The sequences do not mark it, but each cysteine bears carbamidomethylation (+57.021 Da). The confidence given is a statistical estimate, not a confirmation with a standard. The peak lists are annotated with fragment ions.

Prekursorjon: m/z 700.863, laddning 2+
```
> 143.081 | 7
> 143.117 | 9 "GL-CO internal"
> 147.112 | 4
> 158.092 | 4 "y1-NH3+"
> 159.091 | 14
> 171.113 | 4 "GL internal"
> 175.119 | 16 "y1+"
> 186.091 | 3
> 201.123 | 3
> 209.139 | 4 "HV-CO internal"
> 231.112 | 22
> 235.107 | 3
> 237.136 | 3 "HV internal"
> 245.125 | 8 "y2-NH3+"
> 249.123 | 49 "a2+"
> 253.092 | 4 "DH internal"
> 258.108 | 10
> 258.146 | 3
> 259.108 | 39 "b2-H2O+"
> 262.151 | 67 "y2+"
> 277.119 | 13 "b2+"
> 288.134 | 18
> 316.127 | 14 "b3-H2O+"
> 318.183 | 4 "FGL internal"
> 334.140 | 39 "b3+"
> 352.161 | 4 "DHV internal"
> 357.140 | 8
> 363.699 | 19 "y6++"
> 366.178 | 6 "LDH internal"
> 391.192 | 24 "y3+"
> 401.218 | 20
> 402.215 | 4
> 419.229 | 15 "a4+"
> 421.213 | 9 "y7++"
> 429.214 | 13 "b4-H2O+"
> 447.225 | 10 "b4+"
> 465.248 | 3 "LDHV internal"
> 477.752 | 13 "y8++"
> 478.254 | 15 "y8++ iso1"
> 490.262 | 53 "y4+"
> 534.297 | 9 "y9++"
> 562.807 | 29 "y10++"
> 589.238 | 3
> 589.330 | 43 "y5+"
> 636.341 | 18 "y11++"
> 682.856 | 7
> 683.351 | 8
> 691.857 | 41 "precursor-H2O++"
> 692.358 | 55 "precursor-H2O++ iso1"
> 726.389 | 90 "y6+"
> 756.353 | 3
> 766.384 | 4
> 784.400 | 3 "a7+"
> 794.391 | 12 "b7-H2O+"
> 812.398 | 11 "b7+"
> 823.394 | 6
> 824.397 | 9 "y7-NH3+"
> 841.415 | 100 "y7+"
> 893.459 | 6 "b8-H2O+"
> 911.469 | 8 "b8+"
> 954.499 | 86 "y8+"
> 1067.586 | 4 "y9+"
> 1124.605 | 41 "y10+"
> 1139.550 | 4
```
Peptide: EFGLLDHVVESR
Chance of being right: 0.70
Could also be: EFGLIDHVVESR, 0.25
Leucine and isoleucine cannot be told apart here.
Precursor neutral mass: 1399.711 Da

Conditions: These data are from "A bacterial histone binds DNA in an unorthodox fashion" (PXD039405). Sample conditions: organism: Bdellovibrio bacteriovorus; material: cells; extract: whole cell extract; method: Q Exactive, HCD, 120 min gradient. Peptides were generated by digestion with trypsin. Which fragmentation method? HCD.